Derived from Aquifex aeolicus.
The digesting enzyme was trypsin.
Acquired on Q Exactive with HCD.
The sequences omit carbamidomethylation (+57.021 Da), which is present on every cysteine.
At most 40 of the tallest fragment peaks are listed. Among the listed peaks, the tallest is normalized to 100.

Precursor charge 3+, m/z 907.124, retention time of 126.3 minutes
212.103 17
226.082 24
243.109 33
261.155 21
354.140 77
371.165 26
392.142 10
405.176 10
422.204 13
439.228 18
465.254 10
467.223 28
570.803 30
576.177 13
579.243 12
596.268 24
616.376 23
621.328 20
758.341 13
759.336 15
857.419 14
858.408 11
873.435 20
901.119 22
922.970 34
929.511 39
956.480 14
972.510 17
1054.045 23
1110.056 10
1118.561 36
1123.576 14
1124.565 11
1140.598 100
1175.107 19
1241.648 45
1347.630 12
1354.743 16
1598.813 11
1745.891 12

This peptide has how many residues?
23 amino acid residues.

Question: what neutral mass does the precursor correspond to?
(m/z − 1.00728) × 3 = 2718.350 Da.

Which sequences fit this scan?
QNQIEYVVFDEITPNPTDKQVNK
Conf.: 99%

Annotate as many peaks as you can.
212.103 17 internal-PN
226.082 24 b2-NH3
243.109 33 b2
261.155 21 y2
354.140 77 b3-NH3
371.165 26 b3
392.142 10 internal-FDE
405.176 10 ?
422.204 13 ?
439.228 18 ?
465.254 10 y8++
467.223 28 b4-NH3
570.803 30 y10++
576.177 13 ?
579.243 12 ?
596.268 24 b5-NH3
616.376 23 y5
621.328 20 y11++
758.341 13 b6-H2O
759.336 15 b6-NH3
857.419 14 b7-H2O
858.408 11 b7-NH3
873.435 20 y15++
901.119 22 p-H2O+++
922.970 34 y16++
929.511 39 y8
956.480 14 b8-H2O
972.510 17 y17++
1054.045 23 y18++
1110.056 10 y19-NH3++
1118.561 36 y19++
1123.576 14 y10-NH3
1124.565 11 ?
1140.598 100 y10
1175.107 19 y20++
1241.648 45 y11
1347.630 12 b11-H2O
1354.743 16 y12
1598.813 11 y14
1745.891 12 y15